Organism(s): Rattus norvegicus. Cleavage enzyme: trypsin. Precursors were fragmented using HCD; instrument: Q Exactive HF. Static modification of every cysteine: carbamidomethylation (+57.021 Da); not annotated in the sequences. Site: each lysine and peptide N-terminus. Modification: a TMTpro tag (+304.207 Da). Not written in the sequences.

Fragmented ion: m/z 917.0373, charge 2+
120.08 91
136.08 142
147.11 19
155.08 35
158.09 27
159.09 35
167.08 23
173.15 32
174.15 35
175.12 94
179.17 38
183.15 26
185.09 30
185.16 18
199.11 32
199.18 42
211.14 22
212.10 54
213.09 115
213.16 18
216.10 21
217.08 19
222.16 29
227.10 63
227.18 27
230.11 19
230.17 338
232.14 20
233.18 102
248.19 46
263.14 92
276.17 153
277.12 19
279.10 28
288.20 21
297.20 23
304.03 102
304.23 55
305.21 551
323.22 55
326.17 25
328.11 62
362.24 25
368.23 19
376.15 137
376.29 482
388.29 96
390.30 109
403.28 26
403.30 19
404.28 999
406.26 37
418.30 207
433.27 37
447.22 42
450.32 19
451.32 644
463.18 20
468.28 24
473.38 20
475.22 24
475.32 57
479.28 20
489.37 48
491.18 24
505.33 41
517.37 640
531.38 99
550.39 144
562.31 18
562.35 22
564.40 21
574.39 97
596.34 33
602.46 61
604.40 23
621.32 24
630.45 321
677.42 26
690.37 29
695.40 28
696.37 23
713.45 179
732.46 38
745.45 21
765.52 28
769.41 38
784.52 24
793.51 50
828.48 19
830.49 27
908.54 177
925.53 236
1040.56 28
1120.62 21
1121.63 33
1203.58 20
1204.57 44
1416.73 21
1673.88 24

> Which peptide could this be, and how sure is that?
VLLYDPDYVK (very high)

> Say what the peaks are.
136.08 (Y immonium) | 185.09 (internal DP-CO) | 199.18 (internal LL-CO) | 213.09 (internal DP) | 227.18 (internal LL) | 263.14 (internal YV) | 279.10 (internal YD) | 305.21 (intact tag) | 328.11 (internal DPD) | 376.15 (internal YDP) | 376.29 (a1) | 404.28 (b1) | 451.32 (y1) | 475.22 (internal PDYV) | 489.37 (a2) | 491.18 (internal YDPD) | 517.37 (b2) | 550.39 (y2) | 602.46 (a3) | 630.45 (b3) | 713.45 (y3) | 765.52 (a4) | 793.51 (b4) | 828.48 (y4) | 908.54 (b5) | 925.53 (y5) | 1040.56 (y6) | 1120.62 (b7)

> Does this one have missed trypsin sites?
No site was missed.

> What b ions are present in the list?
b1, b2, b3, b4, b5 and b7.

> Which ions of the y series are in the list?
y1, y2, y3, y4, y5 and y6.

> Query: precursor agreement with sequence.
Expected m/z 917.0363; deviation +1.1 ppm.